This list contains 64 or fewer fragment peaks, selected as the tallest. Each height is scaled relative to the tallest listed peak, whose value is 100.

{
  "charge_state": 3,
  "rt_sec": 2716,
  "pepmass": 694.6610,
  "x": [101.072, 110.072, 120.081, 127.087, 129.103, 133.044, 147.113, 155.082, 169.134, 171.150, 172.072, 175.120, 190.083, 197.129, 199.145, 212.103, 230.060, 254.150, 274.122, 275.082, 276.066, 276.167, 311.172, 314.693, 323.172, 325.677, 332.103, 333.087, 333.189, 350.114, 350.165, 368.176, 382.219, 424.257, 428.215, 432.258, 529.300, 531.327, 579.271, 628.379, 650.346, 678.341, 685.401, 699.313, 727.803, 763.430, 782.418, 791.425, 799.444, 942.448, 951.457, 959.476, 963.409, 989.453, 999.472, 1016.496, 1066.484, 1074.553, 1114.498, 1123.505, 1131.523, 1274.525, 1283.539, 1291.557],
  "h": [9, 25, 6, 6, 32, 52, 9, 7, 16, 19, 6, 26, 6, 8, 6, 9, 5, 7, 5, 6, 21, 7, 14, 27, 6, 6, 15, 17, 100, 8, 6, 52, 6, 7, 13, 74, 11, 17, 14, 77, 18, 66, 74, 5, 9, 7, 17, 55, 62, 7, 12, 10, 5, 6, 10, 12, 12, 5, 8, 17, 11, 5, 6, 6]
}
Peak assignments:
mz,ion
175.120,y1 +R
276.167,y2 +T
333.189,y3 +G
432.258,y4 +V
531.327,y5 +V
628.379,y6 +P
314.693,y6(2+)
685.401,y7 +G
799.444,y8 +N
959.476,y9 +C(+57.02)
1016.496,y10 +G
1131.523,y11 +D
1291.557,y12 +C(+57.02)
368.176,b3 +MVH
579.271,b5 +PN
678.341,b6 +V
791.425,b7 +I
951.457,b8 +C(+57.02)
1066.484,b9 +D
1123.505,b10 +G
1283.539,b11 +C(+57.02)
727.803,b13(2+) +NG
782.418,y8-NH3
942.448,y9-NH3
999.472,y10-NH3
1114.498,y11-NH3
1274.525,y12-NH3
350.165,b3-H2O
650.346,a6
763.430,a7
127.087,int GP-CO
155.082,int GP
169.134,int PV-CO
171.150,int VV-CO
172.072,int NG
197.129,int PV
199.145,int VV
212.103,int PN
254.150,int GPV
274.122,int IC(+57.02)
275.082,int C(+57.02)N
276.066,int C(+57.02)D
311.172,int PNV
332.103,int GC(+57.02)N
333.087,int C(+57.02)DG
424.257,int PNVI
699.313,int PNVIC(+57.02)D
110.072,immonium H
133.044,immonium C(cam)
Hits:
1. MVHPNVIC(+57.02)DGC(+57.02)NGPVVGTR, probability 0.99
Calculated mass: 2080.9605 Da | Precursor error: +0.3 ppm | Matched intensity: 89% | Cleavages seen: 15 of 18 | From protein: Sequestosome-1 (SQSTM1, Q13501) | Residues: 121-139 | Neutral mass: 2080.961 Da | Order taken from the database: M1-H3, P4-N5

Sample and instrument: Species: Homo sapiens. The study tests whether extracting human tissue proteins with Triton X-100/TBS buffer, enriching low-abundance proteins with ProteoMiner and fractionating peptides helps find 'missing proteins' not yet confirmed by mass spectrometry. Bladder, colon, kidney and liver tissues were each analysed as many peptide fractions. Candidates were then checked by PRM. Sample conditions: material: bladder tissue; method: LC-MS/MS, Q Exactive HF. Fragmentation mode: HCD.